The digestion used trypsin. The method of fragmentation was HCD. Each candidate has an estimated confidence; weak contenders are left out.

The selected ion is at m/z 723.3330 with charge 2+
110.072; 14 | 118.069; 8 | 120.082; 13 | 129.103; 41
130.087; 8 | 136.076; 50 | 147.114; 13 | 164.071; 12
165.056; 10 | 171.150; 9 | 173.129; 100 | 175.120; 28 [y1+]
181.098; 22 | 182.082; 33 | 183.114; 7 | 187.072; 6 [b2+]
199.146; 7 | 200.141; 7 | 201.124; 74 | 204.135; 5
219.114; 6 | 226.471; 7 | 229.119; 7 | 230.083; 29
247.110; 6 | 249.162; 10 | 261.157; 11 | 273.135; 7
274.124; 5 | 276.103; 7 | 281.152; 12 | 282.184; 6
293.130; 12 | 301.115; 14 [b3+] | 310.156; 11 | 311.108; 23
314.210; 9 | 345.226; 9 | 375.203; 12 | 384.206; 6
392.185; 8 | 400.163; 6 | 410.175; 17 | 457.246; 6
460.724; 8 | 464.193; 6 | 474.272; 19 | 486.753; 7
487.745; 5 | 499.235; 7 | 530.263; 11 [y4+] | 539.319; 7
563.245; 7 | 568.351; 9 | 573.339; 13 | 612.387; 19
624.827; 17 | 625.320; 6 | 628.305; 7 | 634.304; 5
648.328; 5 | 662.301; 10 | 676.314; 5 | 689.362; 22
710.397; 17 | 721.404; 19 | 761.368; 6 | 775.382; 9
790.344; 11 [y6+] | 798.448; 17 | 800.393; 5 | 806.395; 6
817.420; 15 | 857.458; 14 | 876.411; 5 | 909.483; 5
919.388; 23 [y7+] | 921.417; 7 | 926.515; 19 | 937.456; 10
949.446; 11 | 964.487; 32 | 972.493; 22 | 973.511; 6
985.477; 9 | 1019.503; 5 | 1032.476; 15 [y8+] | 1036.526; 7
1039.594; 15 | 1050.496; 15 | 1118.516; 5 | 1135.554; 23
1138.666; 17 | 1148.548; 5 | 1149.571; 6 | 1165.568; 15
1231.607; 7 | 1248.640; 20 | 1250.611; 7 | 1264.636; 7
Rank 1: GENLIEMEPEER
P(correct): 45%
Next best: GENLLEMEPEER, 45%